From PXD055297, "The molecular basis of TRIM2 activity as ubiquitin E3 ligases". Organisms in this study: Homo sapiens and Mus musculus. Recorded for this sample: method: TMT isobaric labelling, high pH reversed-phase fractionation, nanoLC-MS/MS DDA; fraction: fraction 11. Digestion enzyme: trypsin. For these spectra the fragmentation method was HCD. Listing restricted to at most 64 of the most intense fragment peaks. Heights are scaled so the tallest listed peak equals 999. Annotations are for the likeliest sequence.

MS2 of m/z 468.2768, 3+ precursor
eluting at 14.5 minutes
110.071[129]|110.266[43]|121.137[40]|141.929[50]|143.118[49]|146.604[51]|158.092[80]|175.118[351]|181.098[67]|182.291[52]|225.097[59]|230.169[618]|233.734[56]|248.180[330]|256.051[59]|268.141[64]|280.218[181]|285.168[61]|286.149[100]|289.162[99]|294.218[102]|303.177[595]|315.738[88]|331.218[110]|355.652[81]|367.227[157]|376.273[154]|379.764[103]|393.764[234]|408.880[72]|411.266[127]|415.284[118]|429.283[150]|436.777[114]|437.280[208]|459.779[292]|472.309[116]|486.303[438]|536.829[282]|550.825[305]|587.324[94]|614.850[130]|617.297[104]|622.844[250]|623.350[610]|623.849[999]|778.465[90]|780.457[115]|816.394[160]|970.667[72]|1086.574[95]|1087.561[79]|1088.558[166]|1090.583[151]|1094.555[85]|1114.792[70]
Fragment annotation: 175.118 y1+, 303.177 y2+, 617.297 y5+, 816.394 y7+, 294.218 b1++, 393.764 b3++, 429.283 b4++, 486.303 b5++, 550.825 b6++, 614.850 b7++, 158.092 y1-NH3+, 285.168 y2-H2O+, 286.149 y2-NH3+, 230.169 cleaved tag
Match: (tmt)-K(tmt)AQANEQR (confidence 98%)
Mods: a TMT 6/10/11-plex tag on the N-terminus and a TMT 6/10/11-plex tag on K1; Elemental formula: C53[13C]8H105N17[15N]2O18; Precursor error: -0.6 ppm; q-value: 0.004; Measured neutral mass: 1401.809 Da